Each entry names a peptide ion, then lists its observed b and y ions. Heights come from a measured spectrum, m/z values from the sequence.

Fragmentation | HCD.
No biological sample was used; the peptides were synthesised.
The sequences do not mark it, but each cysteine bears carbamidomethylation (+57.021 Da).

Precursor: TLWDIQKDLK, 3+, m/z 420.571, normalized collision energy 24
147.11[6] "y1+" | 215.14[17] "b2+" | 260.20[27] "y2+" | 372.73[3] "y6++" | 375.22[2] "y3+" | 430.25[5] "y7++" | 503.32[2] "y4+" | 523.29[100] "y8++" |
579.83[18] "y9++" | 631.38[4] "y5+" | 744.46[7] "y6+" | 859.49[7] "y7+"

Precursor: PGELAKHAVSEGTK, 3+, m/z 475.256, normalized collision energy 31
147.11[52] "y1+" | 155.08[23] "b2+" | 248.16[7] "y2+" | 284.12[30] "b3+" | 305.18[23] "y3+" | 367.20[14] "b7++" | 397.21[16] "b4+" | 402.72[16] "b8++" |
414.71[66] "y8++" | 434.22[5] "y4+" | 452.26[9] "b9++" | 468.25[16] "b5+" | 478.76[11] "y9++" | 495.77[5] "b10++" | 514.28[9] "y10++" | 521.26[25] "y5+" |
560.29[9] "b11++" | 570.82[18] "y11++" | 588.80[7] "b12++" | 596.34[9] "b6+" | 620.33[32] "y6+" | 635.34[18] "y12++" | 639.33[5] "b13++" | 663.85[100] "y13++" |
691.36[48] "y7+" | 828.42[25] "y8+" | 956.52[5] "y9+" | 1027.55[2] "y10+"

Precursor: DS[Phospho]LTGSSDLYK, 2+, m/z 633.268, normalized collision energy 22
147.11[17] "y1+" | 283.03[7] "b2+" | 310.18[9] "y2+" | 396.12[3] "b3+" | 423.26[4] "y3+" | 435.71[3] "y8++" | 492.26[3] "y9++" | 497.16[9] "b4+" |
538.29[2] "y4+" | 625.32[15] "y5+" | 712.35[13] "y6+" | 769.37[87] "y7+" | 870.42[100] "y8+" | 983.50[7] "y9+"

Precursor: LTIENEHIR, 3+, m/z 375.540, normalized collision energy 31
175.12[33] "y1+" | 213.13[3] "y3++" | 215.14[38] "b2+" | 277.66[2] "y4++" | 288.20[16] "y2+" | 334.68[8] "y5++" | 399.20[16] "y6++" | 425.26[22] "y3+" |
455.74[16] "y7++" | 506.26[6] "y8++" | 554.30[13] "y4+" | 668.35[51] "y5+" | 797.39[100] "y6+" | 910.47[2] "y7+"

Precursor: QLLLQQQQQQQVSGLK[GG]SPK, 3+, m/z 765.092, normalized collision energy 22
147.11[3] "y1+" | 242.15[31] "b2+" | 244.17[14] "y2+" | 331.20[24] "y3+" | 355.23[27] "b3+" | 415.74[6] "y7++" | 465.27[9] "y8++" | 468.32[18] "b4+" |
529.30[6] "y9++" | 573.34[10] "y4+" | 593.33[14] "y10++" | 596.38[14] "b5+" | 657.36[13] "y11++" | 721.39[21] "y12++" | 743.44[27] "y6+" | 785.42[28] "y13++" |
830.47[80] "y7+" | 849.45[75] "y14++" | 852.49[10] "b7+" | 913.48[100] "y15++" | 929.54[38] "y8+" | 970.02[72] "y16++" | 980.55[7] "b8+" | 982.04[7] "b16++" |
1025.56[5] "b17++" | 1026.56[73] "y17++" | 1057.60[22] "y9+" | 1108.61[7] "b9+" | 1185.66[9] "y10+"

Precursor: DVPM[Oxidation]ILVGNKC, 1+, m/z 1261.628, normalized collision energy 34
179.05[43] "y1+" | 215.10[5] "b2+" | 307.14[42] "y2+" | 312.16[15] "b3+" | 421.19[27] "y3+" | 459.19[41] "b4+" | 478.21[100] "y4+" | 572.27[55] "b5+" |
577.28[85] "y5+" | 685.36[45] "b6+" | 690.36[60] "y6+" | 784.43[10] "b7+" | 803.44[18] "y7+" | 841.45[2] "b8+" | 950.48[2] "y8+" | 955.49[5] "b9+" |
1047.53[38] "y9+" | 1146.60[4] "y10+"

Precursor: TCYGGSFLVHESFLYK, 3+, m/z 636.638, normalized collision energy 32
147.11[45] "y1+" | 262.09[92] "b2+" | 310.18[48] "y2+" | 423.26[12] "y3+" | 462.23[31] "y7++" | 511.77[6] "y8++" | 568.31[4] "y9++" | 570.33[12] "y4+" |
641.85[11] "y10++" | 657.36[23] "y5+" | 685.36[9] "y11++" | 713.87[19] "y12++" | 742.38[85] "y13++" | 786.40[33] "y6+" | 823.91[73] "y14++" | 903.93[4] "y15++" |
923.46[100] "y7+" | 1022.53[52] "y8+" | 1135.61[30] "y9+"

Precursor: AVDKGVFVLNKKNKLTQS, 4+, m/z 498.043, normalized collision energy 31
106.05[18] "y1+" | 171.11[27] "b2+" | 234.11[10] "y2+" | 285.67[2] "b6++" | 286.14[3] "b3+" | 335.16[7] "y3+" | 359.20[6] "b7++" | 391.90[2] "y10+++" |
409.74[3] "y7++" | 414.23[4] "b4+" | 448.24[4] "y4+" | 465.28[4] "b9++" | 471.26[11] "b5+" | 473.79[6] "y8++" | 473.95[5] "y12+++" | 522.30[12] "b10++" |
530.81[30] "y9++" | 568.68[15] "y15+++" | 570.32[64] "b6+" | 576.34[5] "y5+" | 586.02[5] "b16+++" | 586.35[7] "b11++" | 587.35[100] "y10++" | 607.02[76] "y16+++" |
628.71[10] "b17+++" | 636.89[62] "y11++" | 640.04[36] "y17+++" | 650.39[2] "b12++" | 690.38[12] "y6+" | 710.42[32] "y12++" | 717.39[43] "b7+" | 759.95[4] "y13++" |
771.46[3] "b14++" | 788.46[36] "y14++" | 816.46[7] "b8+" | 818.47[13] "y7+" | 852.51[2] "y15++" | 910.03[2] "y16++" | 946.57[2] "y8+" | 1060.61[2] "y9+" |
1173.69[1] "y10+"

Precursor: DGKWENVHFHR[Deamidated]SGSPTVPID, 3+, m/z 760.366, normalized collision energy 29
247.13[9] "y2+" | 301.15[2] "b3+" | 344.18[100] "y3+" | 443.25[3] "y4+" | 487.23[2] "b4+" | 616.27[2] "b5+" | 730.32[1] "b6+" | 776.36[1] "b13++" |
819.87[9] "b14++" | 829.38[4] "b7+" | 896.93[4] "y16++" | 918.92[11] "b16++" | 966.44[3] "b8+" | 968.46[31] "b17++" | 1113.51[2] "b9+" | 1250.57[2] "b10+"

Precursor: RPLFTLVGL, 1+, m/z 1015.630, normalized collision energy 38
254.16[37] "b2+" | 288.19[10] "y3+" | 367.25[21] "b3+" | 514.31[15] "b4+" | 615.36[17] "b5+" | 728.45[23] "b6+" | 827.51[13] "b7+" | 884.54[100] "b8+"

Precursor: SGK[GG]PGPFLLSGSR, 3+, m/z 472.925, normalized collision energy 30
145.06[3] "b2+" | 175.12[7] "y1+" | 260.15[4] "y5++" | 262.15[2] "y2+" | 271.14[2] "b5++" | 319.17[23] "y3+" | 319.67[8] "b6++" | 387.20[20] "b3+" |
393.20[5] "b7++" | 406.20[100] "y4+" | 438.75[4] "y8++" | 449.74[5] "b8++" | 484.25[2] "b4+" | 506.28[1] "b9++" | 515.79[7] "y10++" | 519.29[83] "y5+" |
541.27[13] "b5+" | 632.37[29] "y6+" | 638.33[3] "b6+" | 779.44[9] "y7+" | 785.39[35] "b7+" | 876.49[2] "y8+" | 898.48[19] "b8+" | 933.52[3] "y9+"

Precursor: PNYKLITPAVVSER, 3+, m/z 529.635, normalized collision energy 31
175.12[19] "y1+" | 212.10[18] "b2+" | 245.63[2] "y4++" | 304.16[4] "y2+" | 308.68[2] "b5++" | 365.22[3] "b6++" | 375.17[12] "b3+" | 379.21[94] "y7++" |
391.19[42] "y3+" | 415.74[6] "b7++" | 429.74[10] "y8++" | 464.27[7] "b8++" | 490.26[82] "y4+" | 499.79[11] "b9++" | 503.26[11] "b4+" | 549.32[3] "b10++" |
589.33[75] "y5+" | 606.87[2] "y11++" | 616.35[15] "b5+" | 660.37[51] "y6+" | 688.40[3] "y12++" | 729.43[11] "b6+" | 745.42[6] "y13++" | 757.42[100] "y7+" |
830.48[20] "b7+" | 858.47[13] "y8+" | 971.55[5] "y9+" | 998.57[7] "b9+" | 1084.64[4] "y10+" | 1097.64[2] "b10+"

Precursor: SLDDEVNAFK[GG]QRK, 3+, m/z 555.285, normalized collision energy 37
147.11[3] "y1+" | 201.12[42] "b2+" | 303.21[11] "y2+" | 316.15[4] "b3+" | 337.21[2] "y4++" | 410.74[7] "y5++" | 431.18[3] "b4+" | 431.27[25] "y3+" |
446.26[14] "y6++" | 503.28[32] "y7++" | 552.82[21] "y8++" | 617.34[16] "y9++" | 673.41[39] "y4+" | 674.85[13] "y10++" | 732.37[37] "y11++" | 820.48[60] "y5+" |
891.52[54] "y6+" | 1005.56[100] "y7+" | 1104.63[17] "y8+" | 1233.67[3] "y9+"

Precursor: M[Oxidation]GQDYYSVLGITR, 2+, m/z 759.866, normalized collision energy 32
175.12[11] "y1+" | 205.06[16] "b2+" | 276.17[21] "y2+" | 333.12[26] "b3+" | 389.25[6] "y3+" | 446.27[52] "y4+" | 448.15[25] "b4+" | 559.36[44] "y5+" |
611.21[6] "b5+" | 658.42[23] "y6+" | 745.46[92] "y7+" | 774.28[2] "b6+" | 861.31[2] "b7+" | 908.52[100] "y8+" | 1071.58[53] "y9+" | 1186.61[67] "y10+" |
1314.67[9] "y11+" | 1371.69[13] "y12+"